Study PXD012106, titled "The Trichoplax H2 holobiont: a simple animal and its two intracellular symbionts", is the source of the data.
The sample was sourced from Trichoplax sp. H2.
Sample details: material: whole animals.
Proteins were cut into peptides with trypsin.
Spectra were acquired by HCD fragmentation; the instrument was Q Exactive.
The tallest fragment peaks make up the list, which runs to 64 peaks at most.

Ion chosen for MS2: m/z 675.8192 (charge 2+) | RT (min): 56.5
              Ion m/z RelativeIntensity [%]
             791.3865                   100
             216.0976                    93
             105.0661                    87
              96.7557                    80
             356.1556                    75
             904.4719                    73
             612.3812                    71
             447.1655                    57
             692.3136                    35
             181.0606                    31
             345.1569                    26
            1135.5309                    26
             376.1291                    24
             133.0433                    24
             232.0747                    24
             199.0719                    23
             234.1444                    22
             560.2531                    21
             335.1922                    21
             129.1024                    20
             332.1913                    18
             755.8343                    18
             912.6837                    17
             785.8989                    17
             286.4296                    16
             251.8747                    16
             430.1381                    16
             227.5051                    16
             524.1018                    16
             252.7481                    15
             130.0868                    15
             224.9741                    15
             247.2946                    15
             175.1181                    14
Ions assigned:
m/z 332.19: y4
m/z 692.31: y8
m/z 791.39: y9
m/z 904.47: y10
m/z 1135.53: y12
m/z 216.10: b2
m/z 376.13: b3
m/z 447.17: b4
m/z 560.25: b5
m/z 129.10: y1-H2O
m/z 130.09: y1-NH3
m/z 199.07: b2-NH3
m/z 430.14: b4-NH3
m/z 232.07: internal C(cam)A
m/z 345.16: internal C(cam)AI
m/z 133.04: immonium C(cam)
Leading candidate: SQC(cam)AIVSGESGAGK [fairly high, 90%]
Matched intensity: 51% | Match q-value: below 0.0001 | Order not fixed by the main ion series: S1-Q2, S7-S10, G11-K14